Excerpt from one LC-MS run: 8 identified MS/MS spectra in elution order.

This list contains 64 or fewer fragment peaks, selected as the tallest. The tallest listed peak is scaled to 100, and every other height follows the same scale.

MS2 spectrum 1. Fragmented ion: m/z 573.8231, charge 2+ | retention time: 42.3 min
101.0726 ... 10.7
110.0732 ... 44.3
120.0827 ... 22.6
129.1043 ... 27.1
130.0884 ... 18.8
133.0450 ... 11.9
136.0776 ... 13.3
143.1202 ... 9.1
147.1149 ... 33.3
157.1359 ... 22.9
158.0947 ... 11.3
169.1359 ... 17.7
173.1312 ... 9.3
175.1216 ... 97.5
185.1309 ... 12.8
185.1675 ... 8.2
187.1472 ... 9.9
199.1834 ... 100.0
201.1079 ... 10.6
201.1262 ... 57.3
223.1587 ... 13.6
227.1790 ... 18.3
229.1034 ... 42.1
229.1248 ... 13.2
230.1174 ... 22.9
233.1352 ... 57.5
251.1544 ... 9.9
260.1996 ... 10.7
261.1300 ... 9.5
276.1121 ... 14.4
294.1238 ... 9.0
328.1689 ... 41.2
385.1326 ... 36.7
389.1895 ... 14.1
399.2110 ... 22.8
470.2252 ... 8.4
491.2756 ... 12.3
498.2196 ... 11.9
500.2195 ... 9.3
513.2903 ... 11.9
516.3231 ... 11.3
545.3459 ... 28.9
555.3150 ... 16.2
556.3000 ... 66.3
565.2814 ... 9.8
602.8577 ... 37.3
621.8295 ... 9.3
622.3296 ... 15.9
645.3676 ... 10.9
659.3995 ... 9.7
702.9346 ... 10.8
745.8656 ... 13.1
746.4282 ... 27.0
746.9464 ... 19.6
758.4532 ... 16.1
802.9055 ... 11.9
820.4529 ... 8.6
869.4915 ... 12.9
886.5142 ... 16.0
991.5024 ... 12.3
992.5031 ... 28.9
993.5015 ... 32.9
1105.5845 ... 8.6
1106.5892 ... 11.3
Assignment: M[+15.9949]IQLELQQK, probable, 90%
Modified residues: oxidation on M1 | Elemental formula: C49H87N13O16S | Precursor error: +17.6 ppm | Share of listed intensity explained: 17%
Fragment annotation: [(101.0726, "immonium Q"), (129.1043, "y1-H2O"), (130.0884, "y1-NH3"), (147.1149, "y1"), (233.1352, "a2"), (261.1300, "b2"), (389.1895, "b3"), (516.3231, "y4"), (645.3676, "y5"), (758.4532, "y6"), (869.4915, "y7-NH3"), (886.5142, "y7")]

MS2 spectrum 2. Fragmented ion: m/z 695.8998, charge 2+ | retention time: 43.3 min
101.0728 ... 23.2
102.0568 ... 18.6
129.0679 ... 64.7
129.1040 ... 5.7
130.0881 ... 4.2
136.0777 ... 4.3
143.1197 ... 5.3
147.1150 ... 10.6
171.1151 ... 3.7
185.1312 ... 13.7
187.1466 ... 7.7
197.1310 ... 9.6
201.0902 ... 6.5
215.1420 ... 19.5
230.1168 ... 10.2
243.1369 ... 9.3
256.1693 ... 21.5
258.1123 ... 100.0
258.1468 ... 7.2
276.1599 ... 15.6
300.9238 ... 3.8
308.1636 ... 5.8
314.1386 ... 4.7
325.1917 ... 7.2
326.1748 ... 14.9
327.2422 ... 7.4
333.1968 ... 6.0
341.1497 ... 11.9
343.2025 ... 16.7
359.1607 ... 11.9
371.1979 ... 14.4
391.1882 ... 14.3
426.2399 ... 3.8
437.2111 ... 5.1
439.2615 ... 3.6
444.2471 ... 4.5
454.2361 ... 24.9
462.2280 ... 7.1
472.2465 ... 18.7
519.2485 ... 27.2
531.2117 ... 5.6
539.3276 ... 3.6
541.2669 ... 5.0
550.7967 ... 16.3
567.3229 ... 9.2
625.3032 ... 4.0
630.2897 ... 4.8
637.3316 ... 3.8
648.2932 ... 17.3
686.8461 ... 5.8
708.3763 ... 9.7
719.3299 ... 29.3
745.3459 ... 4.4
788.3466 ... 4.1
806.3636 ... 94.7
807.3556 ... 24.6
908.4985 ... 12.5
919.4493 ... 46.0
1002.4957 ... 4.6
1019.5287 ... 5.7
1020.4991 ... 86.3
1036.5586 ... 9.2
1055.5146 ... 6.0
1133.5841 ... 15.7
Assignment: LAAVQTVANNYVK, probable, 90%
Modified residues: none | Elemental formula: C62H103N17O19 | Precursor error: +16.8 ppm | Share of listed intensity explained: 13%
Fragment annotation: [(101.0728, "immonium Q"), (129.1040, "y1-H2O"), (130.0881, "y1-NH3"), (136.0777, "immonium Y"), (147.1150, "y1"), (185.1312, "b2"), (256.1693, "b3"), (567.3229, "b6-NH3"), (708.3763, "y6"), (908.4985, "y8"), (1019.5287, "y9-NH3"), (1036.5586, "y9")]
Probably mixed in: GAEITISAEGADEK (2+), giving b2 129.0679, b3 258.1123, y2 276.1599, b4 371.1979, y3 391.1882, y4 462.2280, b5 472.2465, y5 519.2485, y6 648.2932, y7 719.3299, y8 806.3636, y9 919.4493, y10 1020.4991, y11 1133.5841

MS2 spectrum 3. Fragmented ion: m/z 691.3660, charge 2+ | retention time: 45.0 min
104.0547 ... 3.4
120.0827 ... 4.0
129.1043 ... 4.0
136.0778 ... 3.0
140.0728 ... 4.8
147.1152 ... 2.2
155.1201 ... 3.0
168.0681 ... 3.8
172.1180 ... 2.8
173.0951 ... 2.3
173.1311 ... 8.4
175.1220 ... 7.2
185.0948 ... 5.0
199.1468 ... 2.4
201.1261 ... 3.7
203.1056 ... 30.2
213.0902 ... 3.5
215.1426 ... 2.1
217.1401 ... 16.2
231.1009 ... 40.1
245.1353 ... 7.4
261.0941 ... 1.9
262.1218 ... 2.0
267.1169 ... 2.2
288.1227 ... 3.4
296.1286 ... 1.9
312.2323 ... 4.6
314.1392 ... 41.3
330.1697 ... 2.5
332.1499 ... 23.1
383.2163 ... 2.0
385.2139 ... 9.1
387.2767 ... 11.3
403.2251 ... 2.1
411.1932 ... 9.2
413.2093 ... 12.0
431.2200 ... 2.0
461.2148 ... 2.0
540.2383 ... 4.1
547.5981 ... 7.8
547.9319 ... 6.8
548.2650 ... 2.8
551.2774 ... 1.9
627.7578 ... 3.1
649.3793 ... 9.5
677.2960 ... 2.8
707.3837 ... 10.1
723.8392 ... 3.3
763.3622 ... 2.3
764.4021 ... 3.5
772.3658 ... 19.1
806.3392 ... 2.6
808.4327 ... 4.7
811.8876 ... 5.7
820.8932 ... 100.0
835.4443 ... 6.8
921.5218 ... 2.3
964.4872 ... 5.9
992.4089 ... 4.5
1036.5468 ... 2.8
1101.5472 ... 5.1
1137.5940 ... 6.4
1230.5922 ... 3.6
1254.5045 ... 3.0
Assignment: MLTDLTPQTAYK, probable, 90%
Modified residues: none | Elemental formula: C61H100N14O20S | Precursor error: +15.6 ppm | Share of listed intensity explained: 12%
Fragment annotation: [(104.0547, "immonium M"), (129.1043, "y1-H2O"), (136.0778, "immonium Y"), (147.1152, "y1"), (217.1401, "a2"), (245.1353, "b2"), (461.2148, "b4"), (707.3837, "y6"), (808.4327, "y7"), (921.5218, "y8"), (1036.5468, "y9"), (1137.5940, "y10")]
Probably mixed in: TETVPPTDEHEADFDIVR (3+), giving y1 175.1220, b2 231.1009, b3 332.1499, y3 387.2767, b4 431.2200, y5 649.3793, y6 764.4021, y7 835.4443, y8 964.4872, y9 1101.5472, y10 1230.5922

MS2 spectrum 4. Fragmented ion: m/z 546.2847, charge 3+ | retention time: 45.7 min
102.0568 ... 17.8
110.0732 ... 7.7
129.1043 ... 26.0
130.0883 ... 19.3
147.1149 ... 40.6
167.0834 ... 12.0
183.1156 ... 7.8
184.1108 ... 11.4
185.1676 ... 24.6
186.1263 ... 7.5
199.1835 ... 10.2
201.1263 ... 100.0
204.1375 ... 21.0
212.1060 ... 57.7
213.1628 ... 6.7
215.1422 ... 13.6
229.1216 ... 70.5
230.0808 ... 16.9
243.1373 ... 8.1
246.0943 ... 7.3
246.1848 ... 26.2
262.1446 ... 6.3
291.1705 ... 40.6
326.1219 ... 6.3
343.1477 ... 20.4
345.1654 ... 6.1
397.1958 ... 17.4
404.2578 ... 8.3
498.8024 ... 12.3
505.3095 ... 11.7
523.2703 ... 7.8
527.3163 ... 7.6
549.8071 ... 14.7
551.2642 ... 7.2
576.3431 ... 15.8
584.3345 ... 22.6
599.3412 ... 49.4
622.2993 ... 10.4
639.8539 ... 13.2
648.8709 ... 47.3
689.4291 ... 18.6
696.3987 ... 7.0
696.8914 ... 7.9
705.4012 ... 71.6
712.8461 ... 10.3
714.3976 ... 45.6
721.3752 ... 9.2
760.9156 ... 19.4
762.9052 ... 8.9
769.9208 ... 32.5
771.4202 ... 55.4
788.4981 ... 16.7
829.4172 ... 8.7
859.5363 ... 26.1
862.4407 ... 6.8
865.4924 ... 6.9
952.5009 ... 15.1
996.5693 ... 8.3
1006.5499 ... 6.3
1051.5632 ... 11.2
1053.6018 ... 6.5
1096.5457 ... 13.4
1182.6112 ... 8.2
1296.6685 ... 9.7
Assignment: VLDNVSFTLDRDDK, probable, 90%
Modified residues: none | Elemental formula: C70H113N19O26 | Precursor error: +13.3 ppm | Share of listed intensity explained: 12%
Fragment annotation: [(129.1043, "y1-H2O"), (130.0883, "y1-NH3"), (147.1149, "y1"), (185.1676, "a2"), (213.1628, "b2"), (262.1446, "y2"), (712.8461, "y12++"), (862.4407, "y7"), (1096.5457, "y9")]
Probably mixed in: VELENGHAVLATISGK (3+), giving y2 204.1375, b2 229.1216, y3 291.1705, y4 404.2578, y5 505.3095, y6 576.3431, y7 689.4291, y8 788.4981, y9 859.5363

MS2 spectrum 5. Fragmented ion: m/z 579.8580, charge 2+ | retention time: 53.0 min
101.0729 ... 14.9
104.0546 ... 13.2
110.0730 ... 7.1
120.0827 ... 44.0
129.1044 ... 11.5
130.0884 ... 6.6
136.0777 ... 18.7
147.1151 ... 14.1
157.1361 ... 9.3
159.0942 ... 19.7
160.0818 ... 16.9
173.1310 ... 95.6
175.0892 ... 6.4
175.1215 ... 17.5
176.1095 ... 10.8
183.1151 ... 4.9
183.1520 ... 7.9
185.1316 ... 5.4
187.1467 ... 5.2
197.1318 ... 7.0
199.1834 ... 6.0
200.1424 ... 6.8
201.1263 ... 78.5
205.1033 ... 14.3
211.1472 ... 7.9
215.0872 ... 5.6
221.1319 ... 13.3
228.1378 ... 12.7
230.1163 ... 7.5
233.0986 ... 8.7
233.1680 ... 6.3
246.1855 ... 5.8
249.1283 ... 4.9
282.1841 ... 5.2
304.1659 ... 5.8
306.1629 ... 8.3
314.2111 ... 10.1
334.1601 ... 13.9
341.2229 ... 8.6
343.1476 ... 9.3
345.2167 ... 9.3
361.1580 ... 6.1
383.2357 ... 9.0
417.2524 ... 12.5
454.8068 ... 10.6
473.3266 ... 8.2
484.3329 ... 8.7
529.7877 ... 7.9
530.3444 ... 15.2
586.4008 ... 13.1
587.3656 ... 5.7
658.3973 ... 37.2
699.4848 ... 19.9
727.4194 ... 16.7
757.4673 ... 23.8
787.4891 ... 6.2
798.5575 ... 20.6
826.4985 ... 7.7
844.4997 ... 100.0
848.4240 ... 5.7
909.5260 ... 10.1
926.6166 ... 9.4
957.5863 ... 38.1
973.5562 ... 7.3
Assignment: MTQVLINIVK, probable, 90%
Modified residues: none | Elemental formula: C52H95N13O14S | Precursor error: +14.9 ppm | Share of listed intensity explained: 18%
Fragment annotation: [(101.0729, "immonium Q"), (104.0546, "immonium M"), (129.1044, "y1-H2O"), (130.0884, "y1-NH3"), (147.1151, "y1"), (205.1033, "a2"), (215.0872, "b2-H2O"), (233.0986, "b2"), (246.1855, "y2"), (343.1476, "b3-H2O"), (361.1580, "b3"), (586.4008, "y5"), (699.4848, "y6"), (798.5575, "y7"), (926.6166, "y8")]
Probably mixed in: SLISVQIIER (2+), giving y1 175.1215, b2 201.1263, y2 304.1659, b3 314.2111, y3 417.2524, y5 658.3973, y6 757.4673, y7 844.4997, y8 957.5863

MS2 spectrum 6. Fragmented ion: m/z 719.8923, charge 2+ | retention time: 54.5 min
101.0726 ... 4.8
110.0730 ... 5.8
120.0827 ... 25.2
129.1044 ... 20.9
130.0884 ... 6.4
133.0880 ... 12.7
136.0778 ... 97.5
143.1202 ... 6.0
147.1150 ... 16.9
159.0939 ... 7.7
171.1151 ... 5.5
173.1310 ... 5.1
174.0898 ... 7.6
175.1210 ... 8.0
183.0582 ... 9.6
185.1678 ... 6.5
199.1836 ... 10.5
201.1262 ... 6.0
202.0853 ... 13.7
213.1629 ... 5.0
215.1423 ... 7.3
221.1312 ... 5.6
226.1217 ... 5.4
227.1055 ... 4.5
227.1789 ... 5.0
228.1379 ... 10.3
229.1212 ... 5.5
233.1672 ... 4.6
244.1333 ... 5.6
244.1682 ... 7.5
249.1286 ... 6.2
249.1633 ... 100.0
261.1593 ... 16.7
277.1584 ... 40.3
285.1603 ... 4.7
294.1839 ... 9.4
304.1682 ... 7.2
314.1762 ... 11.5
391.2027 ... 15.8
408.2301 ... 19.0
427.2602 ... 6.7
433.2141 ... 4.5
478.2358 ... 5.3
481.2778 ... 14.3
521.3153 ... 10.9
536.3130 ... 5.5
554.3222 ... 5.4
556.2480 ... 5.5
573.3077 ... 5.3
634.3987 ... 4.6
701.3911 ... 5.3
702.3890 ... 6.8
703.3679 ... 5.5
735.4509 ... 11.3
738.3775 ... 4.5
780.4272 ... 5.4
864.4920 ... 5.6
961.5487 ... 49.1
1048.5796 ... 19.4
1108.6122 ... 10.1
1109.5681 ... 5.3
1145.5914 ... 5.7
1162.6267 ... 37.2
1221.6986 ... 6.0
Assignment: YLNSPETLLFNK, secure, 99%
Modified residues: none | Elemental formula: C67H103N15O20 | Precursor error: +13.7 ppm | Share of listed intensity explained: 73%
Fragment annotation: [(120.0827, "immonium F"), (129.1044, "y1-H2O"), (130.0884, "y1-NH3"), (136.0778, "immonium Y"), (147.1150, "y1"), (174.0898, "int(NS-CO)"), (199.1836, "int(LL-CO)"), (202.0853, "int(NS)"), (215.1423, "int(TL)"), (227.1055, "int(PE)"), (227.1789, "int(LL)"), (228.1379, "int(LN)"), (244.1333, "y2-NH3"), (249.1633, "a2"), (261.1593, "y2"), (277.1584, "b2"), (391.2027, "b3"), (408.2301, "y3"), (478.2358, "b4"), (481.2778, "y8++"), (521.3153, "y4"), (554.3222, "int(PETLL)"), (573.3077, "y10-NH3++"), (634.3987, "y5"), (735.4509, "y6"), (864.4920, "y7"), (961.5487, "y8"), (1048.5796, "y9"), (1145.5914, "y10-NH3"), (1162.6267, "y10")]

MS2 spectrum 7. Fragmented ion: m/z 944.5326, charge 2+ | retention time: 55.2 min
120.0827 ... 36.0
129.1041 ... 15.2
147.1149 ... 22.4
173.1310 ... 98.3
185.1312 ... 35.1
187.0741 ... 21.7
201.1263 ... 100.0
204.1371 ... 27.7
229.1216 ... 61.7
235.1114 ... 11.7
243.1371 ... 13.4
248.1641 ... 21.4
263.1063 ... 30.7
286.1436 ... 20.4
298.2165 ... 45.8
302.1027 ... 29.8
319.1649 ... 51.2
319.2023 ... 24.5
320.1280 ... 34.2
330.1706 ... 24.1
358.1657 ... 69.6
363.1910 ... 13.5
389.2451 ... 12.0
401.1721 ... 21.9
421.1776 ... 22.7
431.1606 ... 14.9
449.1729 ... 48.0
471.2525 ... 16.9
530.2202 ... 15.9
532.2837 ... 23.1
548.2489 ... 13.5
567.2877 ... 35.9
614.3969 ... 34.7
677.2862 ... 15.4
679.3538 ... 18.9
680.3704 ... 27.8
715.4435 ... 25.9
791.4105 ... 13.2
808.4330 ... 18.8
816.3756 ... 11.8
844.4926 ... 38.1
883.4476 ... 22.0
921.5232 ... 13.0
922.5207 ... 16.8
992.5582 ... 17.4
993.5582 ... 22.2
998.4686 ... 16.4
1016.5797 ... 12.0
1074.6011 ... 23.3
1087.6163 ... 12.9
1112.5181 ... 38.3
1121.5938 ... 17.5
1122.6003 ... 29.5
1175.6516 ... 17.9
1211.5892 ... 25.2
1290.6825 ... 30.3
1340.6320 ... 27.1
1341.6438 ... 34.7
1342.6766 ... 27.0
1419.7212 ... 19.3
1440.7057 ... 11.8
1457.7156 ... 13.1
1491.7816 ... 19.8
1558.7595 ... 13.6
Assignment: IALVSDTTATLDQAVIEK, probable, 90%
Modified residues: none | Elemental formula: C82H142N20O30 | Precursor error: +16.2 ppm | Share of listed intensity explained: 10%
Fragment annotation: [(129.1041, "y1-H2O"), (147.1149, "y1"), (185.1312, "b2"), (298.2165, "b3"), (389.2451, "y3"), (1016.5797, "y9"), (1087.6163, "y10"), (1491.7816, "y14")]

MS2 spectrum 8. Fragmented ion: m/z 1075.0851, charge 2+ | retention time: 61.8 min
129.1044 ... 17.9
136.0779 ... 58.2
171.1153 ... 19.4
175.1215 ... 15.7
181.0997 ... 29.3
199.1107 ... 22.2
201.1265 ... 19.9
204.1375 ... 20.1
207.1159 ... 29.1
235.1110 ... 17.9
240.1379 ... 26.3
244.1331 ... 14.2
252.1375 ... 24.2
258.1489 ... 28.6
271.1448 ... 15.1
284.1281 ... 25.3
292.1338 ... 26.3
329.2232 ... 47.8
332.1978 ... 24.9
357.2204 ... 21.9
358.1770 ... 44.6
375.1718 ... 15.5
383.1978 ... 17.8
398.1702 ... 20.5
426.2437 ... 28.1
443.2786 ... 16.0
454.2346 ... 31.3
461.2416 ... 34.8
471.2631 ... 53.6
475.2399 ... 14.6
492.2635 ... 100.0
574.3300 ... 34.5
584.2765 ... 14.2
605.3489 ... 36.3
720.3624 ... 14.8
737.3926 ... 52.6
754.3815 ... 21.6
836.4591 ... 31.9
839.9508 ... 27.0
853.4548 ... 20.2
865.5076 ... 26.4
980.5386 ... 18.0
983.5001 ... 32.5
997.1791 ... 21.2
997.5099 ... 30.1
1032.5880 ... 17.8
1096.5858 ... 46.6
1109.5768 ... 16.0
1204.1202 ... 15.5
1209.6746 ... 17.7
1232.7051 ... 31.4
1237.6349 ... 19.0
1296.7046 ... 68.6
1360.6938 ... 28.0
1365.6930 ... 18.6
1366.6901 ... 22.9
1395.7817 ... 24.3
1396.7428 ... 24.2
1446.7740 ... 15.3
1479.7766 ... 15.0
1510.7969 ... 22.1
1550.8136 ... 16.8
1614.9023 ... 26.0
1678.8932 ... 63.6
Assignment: ISGVNPADVSILM[+15.9949]VYLEQGK, secure, 99%
Modified residues: oxidation on M13 | Elemental formula: C95H157N23O31S | Precursor error: +19.5 ppm | Share of listed intensity explained: 61%
Fragment annotation: [(129.1044, "y1-H2O"), (136.0779, "immonium Y"), (201.1265, "b2"), (204.1375, "y2"), (240.1379, "b3-H2O"), (244.1331, "int(SGV)"), (258.1489, "b3"), (271.1448, "int(GVN)"), (284.1281, "int(PAD)"), (329.2232, "a4"), (332.1978, "y3"), (357.2204, "b4"), (358.1770, "int(SGVN)"), (383.1978, "int(PADV)"), (398.1702, "int(NPAD)"), (454.2346, "b5-NH3"), (461.2416, "y4"), (471.2631, "b5"), (574.3300, "y5"), (720.3624, "y6-NH3"), (737.3926, "y6"), (754.3815, "b8"), (836.4591, "y7"), (839.9508, "y15++"), (853.4548, "b9"), (983.5001, "y8"), (1032.5880, "y9-CH4SO"), (1096.5858, "y9"), (1209.6746, "y10"), (1232.7051, "y11-CH4SO"), (1296.7046, "y11"), (1395.7817, "y12"), (1510.7969, "y13"), (1614.9023, "y15-CH4SO"), (1678.8932, "y15")]

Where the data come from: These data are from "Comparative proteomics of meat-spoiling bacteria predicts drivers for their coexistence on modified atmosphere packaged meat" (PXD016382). Sample details: material: bacterial cells; medium: meat simulation medium; time: exponential growth phase. Protease used: trypsin. Which instrument and fragmentation? Q Exactive HF-X and HCD.